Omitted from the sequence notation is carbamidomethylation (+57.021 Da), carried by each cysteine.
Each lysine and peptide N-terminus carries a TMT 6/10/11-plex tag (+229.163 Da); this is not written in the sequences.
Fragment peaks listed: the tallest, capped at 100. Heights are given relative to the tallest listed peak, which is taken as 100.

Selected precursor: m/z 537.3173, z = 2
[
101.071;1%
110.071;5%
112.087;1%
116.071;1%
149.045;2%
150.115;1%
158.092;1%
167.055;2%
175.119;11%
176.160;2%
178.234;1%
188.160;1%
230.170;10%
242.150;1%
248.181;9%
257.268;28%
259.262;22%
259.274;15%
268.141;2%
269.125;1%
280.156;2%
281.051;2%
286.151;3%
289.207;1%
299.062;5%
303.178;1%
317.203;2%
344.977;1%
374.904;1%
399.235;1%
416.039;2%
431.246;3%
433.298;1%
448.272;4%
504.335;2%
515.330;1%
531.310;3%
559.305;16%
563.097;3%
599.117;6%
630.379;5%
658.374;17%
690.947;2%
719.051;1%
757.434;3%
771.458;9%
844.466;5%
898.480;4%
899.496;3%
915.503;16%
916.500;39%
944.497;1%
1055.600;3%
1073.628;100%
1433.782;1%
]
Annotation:
1073.628,p+
658.374,b4+
559.305,b3+
175.119,y1+
230.170,cleaved tag
771.458,b5+
630.379,a4+
286.151,y2-NH3+
757.434,y6+
531.310,a3+
431.246,b2+
317.203,b1+
515.330,y4+
158.092,y1-NH3+
101.071,imm. Q
112.087,imm. R-NH3
399.235,y3-NH3+
289.207,a1+
303.178,y2+
Putative peptide: SNQVIQR, probability 99%
Theoretical neutral mass: 1072.6192 Da
Mass error: +0.8 ppm
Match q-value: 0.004
Organism: Bacillus subtilis
Precursor neutral mass: 1072.620 Da
Stretches of unproven order: none

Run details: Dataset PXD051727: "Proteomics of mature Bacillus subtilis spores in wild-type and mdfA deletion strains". organism=Bacillus subtilis PY79. Enzymatic digestion was performed using trypsin. The experiment used Orbitrap Fusion as its mass spectrometer.